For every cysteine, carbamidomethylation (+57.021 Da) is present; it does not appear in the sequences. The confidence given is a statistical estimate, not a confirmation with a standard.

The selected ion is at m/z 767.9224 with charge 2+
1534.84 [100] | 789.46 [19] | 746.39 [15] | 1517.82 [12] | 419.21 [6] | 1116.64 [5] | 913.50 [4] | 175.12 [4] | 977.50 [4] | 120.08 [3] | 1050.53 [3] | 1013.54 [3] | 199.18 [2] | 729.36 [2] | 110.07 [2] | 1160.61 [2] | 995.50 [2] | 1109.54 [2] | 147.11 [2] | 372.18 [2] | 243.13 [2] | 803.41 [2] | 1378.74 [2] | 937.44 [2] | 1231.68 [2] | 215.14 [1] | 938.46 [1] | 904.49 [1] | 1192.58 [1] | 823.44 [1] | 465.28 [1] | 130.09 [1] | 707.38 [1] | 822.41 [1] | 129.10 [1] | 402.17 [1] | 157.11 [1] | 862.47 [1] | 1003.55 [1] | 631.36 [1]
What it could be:
  RFDLVDGPLFVTR - 99%
Mods: none | Molecular formula: C71H111N19O19 | Calculated mass: 1533.8304 Da | Precursor error: -0.1 ppm | Share of listed intensity explained: 77% | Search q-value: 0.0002
Fragment matches:
- 175.12: y1
- 789.46: y7
- 904.49: y8
- 1003.55: y9
- 1116.64: y10
- 1231.68: y11
- 1378.74: y12
- 419.21: b3
- 631.36: b5
- 746.39: b6
- 803.41: b7
- 1013.54: b9
- 1160.61: b10
- 157.11: y1-H2O
- 402.17: b3-NH3
- 729.36: b6-NH3
- 1534.84: parent
- 120.08: immonium F

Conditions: Taxonomy: Streptomyces rimosus subsp. rimosus. Sample conditions: material: cells. Protease for the digest: trypsin. Mass spectrometer: Q Exactive HF. Processing: isotope clusters collapsed and converted to charge 1; other peaks left as measured.